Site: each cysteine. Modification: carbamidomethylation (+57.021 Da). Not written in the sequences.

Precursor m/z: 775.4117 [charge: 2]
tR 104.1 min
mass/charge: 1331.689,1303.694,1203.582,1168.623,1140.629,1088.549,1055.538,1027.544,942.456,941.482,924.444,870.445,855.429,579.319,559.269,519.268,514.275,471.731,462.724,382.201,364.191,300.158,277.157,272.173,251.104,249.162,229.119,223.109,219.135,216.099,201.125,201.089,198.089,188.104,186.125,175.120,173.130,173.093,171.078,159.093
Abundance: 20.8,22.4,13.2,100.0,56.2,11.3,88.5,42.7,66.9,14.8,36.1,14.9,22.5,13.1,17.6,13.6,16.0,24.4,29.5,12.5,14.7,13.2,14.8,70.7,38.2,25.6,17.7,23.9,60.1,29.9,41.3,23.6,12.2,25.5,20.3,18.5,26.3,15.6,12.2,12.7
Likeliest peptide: AEAMRPAQSILYSL
Conf.: 99%
Elemental formula: C68H112N18O21S
Precursor error: +7.6 ppm
From protein: Vitellogenin (A0A8R2M827)
Residues: 312-325
Organism: Bombyx mori
Observed mass: 1548.809 Da
Identified fragments: 173.093: a2 | 188.104: internal QS-CO | 198.089: internal QS-H2O | 201.089: b2 | 201.125: y2-H2O | 216.099: internal QS | 219.135: y2 | 223.109: internal YS-CO | 249.162: internal LY-CO | 251.104: internal YS | 277.157: internal LY | 364.191: y3-H2O | 382.201: y3 | 462.724: b9-H2O²⁺ | 471.731: b9²⁺ | 519.268: b10-H2O²⁺ | 559.269: b5 | 855.429: b8 | 924.444: b9-H2O | 942.456: b9 | 1027.544: a10 | 1055.538: b10 | 1140.629: a11 | 1168.623: b11 | 1303.694: a12 | 1331.689: b12

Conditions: Sample: Bombyx mori. Conditions of this sample: material: whole animal; time: egg, freshly laid (white); stage: egg. The protein sample was treated with trypsin for digestion. Setup: Orbitrap Exploris 480, HCD.